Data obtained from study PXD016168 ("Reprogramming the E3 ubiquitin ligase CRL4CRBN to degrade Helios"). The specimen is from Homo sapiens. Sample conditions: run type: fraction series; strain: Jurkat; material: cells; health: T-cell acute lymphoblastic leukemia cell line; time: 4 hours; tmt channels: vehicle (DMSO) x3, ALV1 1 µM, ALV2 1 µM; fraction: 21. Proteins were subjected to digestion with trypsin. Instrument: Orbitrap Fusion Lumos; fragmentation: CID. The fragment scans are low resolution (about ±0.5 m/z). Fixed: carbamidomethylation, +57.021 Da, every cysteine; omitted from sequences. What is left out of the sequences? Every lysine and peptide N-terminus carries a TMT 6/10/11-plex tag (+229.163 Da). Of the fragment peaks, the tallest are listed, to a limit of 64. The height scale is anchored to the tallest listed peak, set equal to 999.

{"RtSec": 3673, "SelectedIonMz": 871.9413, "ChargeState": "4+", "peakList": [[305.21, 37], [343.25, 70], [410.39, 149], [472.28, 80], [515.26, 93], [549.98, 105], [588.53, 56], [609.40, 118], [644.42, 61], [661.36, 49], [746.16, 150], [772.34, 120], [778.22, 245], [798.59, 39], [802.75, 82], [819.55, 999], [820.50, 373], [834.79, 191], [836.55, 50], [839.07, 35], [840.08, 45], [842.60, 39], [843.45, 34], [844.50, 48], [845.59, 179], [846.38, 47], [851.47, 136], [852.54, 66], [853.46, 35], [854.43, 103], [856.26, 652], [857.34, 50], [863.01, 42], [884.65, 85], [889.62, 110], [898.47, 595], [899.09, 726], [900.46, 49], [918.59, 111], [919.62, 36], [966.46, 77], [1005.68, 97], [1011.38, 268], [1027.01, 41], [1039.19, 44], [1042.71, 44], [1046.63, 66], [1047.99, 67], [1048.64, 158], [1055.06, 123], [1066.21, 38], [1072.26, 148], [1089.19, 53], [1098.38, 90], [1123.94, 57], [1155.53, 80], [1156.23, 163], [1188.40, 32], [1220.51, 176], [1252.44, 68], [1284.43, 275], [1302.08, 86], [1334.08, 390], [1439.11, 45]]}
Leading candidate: LQQQASGRPPM[Oxidation]DLQPQSSDEQVPLHEAPR
Confidence in the match: near certain
Mods: oxidation on M11 | Elemental formula: C144[13C]4H239N44[15N]O50S | Calculated mass: 3483.7368 Da | Matched intensity: 57% | Bonds covered: 14 of 28 | Measured neutral mass: 3483.736 Da | Stretches of unproven order: L1-A5, S6-R8, P9-D12, P15-Q16, P23-L24, E26-A27, P28-R29
Explained peaks:
| m/z | ion |
|---|---|
| 472.28 | y4 |
| 609.40 | y5 +H |
| 305.21 | y5++ |
| 819.55 | y7 +PL |
| 410.39 | y7++ |
| 918.59 | y8 +V |
| 1046.63 | y9 +Q |
| 588.53 | y10++ +E |
| 845.59 | y15++ |
| 798.59 | b5 |
| 549.98 | b8++ +SGR |
| 778.22 | b12++ |
| 834.79 | b13++ +L |
| 898.47 | b14++ +Q |
| 1011.38 | b16++ +PQ |
| 1098.38 | b18++ +SS |
| 1220.51 | b20++ +DE |
| 1284.43 | b21++ +Q |
| 1334.08 | b22++ +V |
| 1439.11 | b24++ +PL |
| 1072.26 | b27+++ +HEA |
| 836.55 | y15-H2O++ |
| 889.62 | b14-H2O++ |
| 1048.64 | b26+++ or y28+++ |
| 820.50 | y7 isotope |
| 919.62 | y8 isotope |